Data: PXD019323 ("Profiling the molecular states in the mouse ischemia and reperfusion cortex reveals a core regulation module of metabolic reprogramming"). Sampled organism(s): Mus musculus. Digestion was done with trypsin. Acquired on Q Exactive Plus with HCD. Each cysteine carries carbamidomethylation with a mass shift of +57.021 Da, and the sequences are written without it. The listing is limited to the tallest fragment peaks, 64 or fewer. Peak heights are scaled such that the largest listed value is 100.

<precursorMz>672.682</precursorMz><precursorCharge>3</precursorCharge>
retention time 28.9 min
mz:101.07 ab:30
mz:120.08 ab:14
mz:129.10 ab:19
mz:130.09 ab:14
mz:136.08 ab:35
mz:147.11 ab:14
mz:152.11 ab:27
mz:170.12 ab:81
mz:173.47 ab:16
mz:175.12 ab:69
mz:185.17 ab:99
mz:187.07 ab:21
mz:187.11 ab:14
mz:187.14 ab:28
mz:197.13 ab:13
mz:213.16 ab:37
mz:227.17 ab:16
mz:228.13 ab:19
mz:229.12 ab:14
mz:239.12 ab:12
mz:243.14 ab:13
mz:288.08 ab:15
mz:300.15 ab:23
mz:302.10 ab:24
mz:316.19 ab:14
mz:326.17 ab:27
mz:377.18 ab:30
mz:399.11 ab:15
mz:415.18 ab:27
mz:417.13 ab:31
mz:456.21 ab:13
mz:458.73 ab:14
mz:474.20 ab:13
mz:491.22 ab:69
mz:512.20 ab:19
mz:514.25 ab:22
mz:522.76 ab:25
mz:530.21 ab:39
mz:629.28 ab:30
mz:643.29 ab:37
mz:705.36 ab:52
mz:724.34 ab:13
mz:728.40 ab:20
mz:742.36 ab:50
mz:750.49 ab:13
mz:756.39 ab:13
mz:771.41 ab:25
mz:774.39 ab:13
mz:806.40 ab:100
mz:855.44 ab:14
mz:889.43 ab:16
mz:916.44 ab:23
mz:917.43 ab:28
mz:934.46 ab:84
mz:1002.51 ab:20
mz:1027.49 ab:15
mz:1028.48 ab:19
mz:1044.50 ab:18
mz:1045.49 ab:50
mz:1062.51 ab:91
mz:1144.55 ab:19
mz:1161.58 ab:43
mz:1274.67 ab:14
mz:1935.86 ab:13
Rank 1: VLDDGELLVQQTK(+86.04)NSDR
How sure: probable, 90%
Lower-ranked matches: none
Modifications: hydroxyisobutyrylation on K13
Calculated monoisotopic mass: 2015.0171 Da
Share of listed intensity explained: 66%
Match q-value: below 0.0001
From protein: Vesicle-fusing ATPase (Nsf, P46460)
Position in protein: 517-533
Protein's organism: Mus musculus
Residues whose order the peaks leave open: V1-L2, D3-E6, S15-D16
What each peak is: 101.07 Q immonium; 175.12 y1; 185.17 a2; 187.07 int. GE; 213.16 b2; 227.17 int. LL; 228.13 int. VQ; 229.12 int. LD; 243.14 int. EL; 288.08 int. DDG; 300.15 int. GEL; 302.10 int. DGE; 316.19 int. TK(+86.04); 377.18 y3; 415.18 int. DGEL; 417.13 int. DDGE; 458.73 y7-18^2+; 474.20 y4-17; 491.22 y4; 522.76 y8-18^2+; 629.28 b6; 705.36 y5; 724.34 b7-18; 742.36 b7; 806.40 y6; 855.44 b8; 916.44 y7-18; 917.43 y7-17; 934.46 y7; 1044.50 y8-18; 1045.49 y8-17; 1062.51 y8; 1144.55 y9-17; 1161.58 y9; 1274.67 y10